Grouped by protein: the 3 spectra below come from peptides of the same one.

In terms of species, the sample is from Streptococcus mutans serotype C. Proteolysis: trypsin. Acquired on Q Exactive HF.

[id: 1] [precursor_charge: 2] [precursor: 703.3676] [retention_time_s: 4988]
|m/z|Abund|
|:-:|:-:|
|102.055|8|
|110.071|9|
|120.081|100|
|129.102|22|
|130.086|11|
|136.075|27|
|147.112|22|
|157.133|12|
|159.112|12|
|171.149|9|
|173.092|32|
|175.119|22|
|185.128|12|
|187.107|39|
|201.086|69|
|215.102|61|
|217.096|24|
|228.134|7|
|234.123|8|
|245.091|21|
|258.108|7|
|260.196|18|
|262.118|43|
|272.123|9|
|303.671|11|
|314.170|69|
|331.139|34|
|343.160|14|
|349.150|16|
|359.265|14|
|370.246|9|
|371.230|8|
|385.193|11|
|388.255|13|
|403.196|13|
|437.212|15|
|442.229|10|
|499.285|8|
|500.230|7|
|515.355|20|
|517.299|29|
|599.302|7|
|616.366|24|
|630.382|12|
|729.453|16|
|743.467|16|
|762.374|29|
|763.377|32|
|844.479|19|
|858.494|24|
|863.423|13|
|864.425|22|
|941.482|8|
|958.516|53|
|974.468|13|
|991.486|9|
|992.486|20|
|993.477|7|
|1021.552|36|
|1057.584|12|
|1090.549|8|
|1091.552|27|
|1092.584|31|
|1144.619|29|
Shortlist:
#1 FNSVNDLVEQLK | 0.99
What each peak is: 147.112 y1, 260.196 y2, 388.255 y3, 517.299 y4, 616.366 y5, 729.453 y6, 844.479 y7, 958.516 y8, 1057.584 y9, 1144.619 y10, 262.118 b2, 349.150 b3, 129.102 y1-H2O, 130.086 y1-NH3, 370.246 y3-H2O, 371.230 y3-NH3, 499.285 y4-H2O, 941.482 y8-NH3, 245.091 b2-NH3, 331.139 b3-H2O, 234.123 a2, 343.160 NDL internal, 442.229 VNDL internal, 102.055 imm E, 120.081 imm F
Probably mixed in: AELAYDIDGVVIK (2+, m/z 703.38): 201.086 b2, 314.170 b3, 359.265 y3, 515.355 y5, 630.382 y6, 743.467 y7, 858.494 y8, 1021.552 y9, 1092.584 y10

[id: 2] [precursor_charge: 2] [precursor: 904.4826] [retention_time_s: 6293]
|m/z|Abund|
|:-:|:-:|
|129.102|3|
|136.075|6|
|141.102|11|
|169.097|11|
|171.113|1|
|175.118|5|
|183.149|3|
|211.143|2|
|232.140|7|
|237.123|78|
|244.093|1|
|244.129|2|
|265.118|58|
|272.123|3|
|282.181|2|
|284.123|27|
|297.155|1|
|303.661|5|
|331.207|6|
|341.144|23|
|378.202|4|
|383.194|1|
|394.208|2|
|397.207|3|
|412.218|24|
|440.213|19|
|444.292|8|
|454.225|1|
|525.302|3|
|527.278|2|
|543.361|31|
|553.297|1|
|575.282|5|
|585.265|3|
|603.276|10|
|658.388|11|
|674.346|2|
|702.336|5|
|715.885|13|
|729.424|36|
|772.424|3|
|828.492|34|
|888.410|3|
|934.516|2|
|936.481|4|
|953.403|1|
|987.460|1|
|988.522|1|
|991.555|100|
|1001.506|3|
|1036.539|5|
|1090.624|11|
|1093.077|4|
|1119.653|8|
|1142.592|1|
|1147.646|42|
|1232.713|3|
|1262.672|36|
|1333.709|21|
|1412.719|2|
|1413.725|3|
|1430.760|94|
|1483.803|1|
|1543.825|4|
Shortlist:
#1 TYLPADGVYVADVIVGR | 0.99
What each peak is: 175.118 y1, 232.140 y2, 331.207 y3, 444.292 y4, 543.361 y5, 658.388 y6, 729.424 y7, 828.492 y8, 991.555 y9, 1090.624 y10, 1147.646 y11, 1262.672 y12, 1333.709 y13, 1430.760 y14, 715.885 y14++, 772.424 y15++, 265.118 b2, 378.202 b3, 1413.725 y14-NH3, 237.123 a2, 141.102 PA-CO internal, 169.097 PA internal, 171.113 VA internal, 183.149 LP-CO internal, 211.143 LP internal, 244.093 ADG internal, 272.123 DGV internal, 282.181 LPA internal, 284.123 PAD internal, 341.144 PADG internal, 397.207 LPAD internal, 440.213 PADGV internal, 603.276 PADGVY internal, 136.075 imm Y

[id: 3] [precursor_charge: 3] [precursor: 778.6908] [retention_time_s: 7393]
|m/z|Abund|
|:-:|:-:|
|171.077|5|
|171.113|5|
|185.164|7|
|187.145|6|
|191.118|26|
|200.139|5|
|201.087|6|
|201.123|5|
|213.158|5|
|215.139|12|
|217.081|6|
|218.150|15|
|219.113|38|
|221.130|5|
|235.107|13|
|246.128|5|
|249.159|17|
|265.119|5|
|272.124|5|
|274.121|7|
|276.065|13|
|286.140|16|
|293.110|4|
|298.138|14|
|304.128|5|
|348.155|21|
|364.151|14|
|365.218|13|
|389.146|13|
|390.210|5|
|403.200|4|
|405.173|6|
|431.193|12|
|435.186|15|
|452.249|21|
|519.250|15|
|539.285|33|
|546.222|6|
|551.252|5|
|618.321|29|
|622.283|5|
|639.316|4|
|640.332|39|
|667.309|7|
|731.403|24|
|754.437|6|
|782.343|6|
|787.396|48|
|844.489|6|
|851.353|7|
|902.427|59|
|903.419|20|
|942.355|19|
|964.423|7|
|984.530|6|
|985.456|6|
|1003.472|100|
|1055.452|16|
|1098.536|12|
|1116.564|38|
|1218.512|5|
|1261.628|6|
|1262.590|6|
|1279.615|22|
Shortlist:
#1 FAEYGVDC[Carbamidomethyl]LYLTDFTSSFAK | 0.99
What each peak is: 218.150 y2, 365.218 y3, 452.249 y4, 539.285 y5, 640.332 y6, 787.396 y7, 902.427 y8, 1003.472 y9, 1116.564 y10, 1279.615 y11, 219.113 b2, 348.155 b3, 667.309 b6, 782.343 b7, 942.355 b8, 1055.452 b9, 1218.512 b10, 200.139 y2-H2O, 201.123 y2-NH3, 985.456 y9-H2O, 1098.536 y10-H2O, 1261.628 y11-H2O, 1262.590 y11-NH3, 903.419 y16-H2O++, 191.118 a2, 639.316 a6, 187.145 LT-CO internal, 201.087 AE internal, 215.139 LT internal, 217.081 TD internal, 235.107 SF internal, 246.128 C[Carbamidomethyl]L-CO internal, 272.124 GVD internal, 274.121 C[Carbamidomethyl]L internal, 276.065 DC[Carbamidomethyl] internal, 364.151 AEY internal, 389.146 DC[Carbamidomethyl]L internal, 435.186 YGVD internal

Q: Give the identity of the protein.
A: Riboflavin biosynthesis protein (IGS65_002560, A0AAX1K3T6).

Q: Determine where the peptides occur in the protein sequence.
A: FAEYGVDCLYLTDFTSSFAK (84-103), TYLPADGVYVADVIVGR (215-231), FNSVNDLVEQLK (283-294).

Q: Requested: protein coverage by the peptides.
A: The covered part amounts to 49 of 306 residues (16%).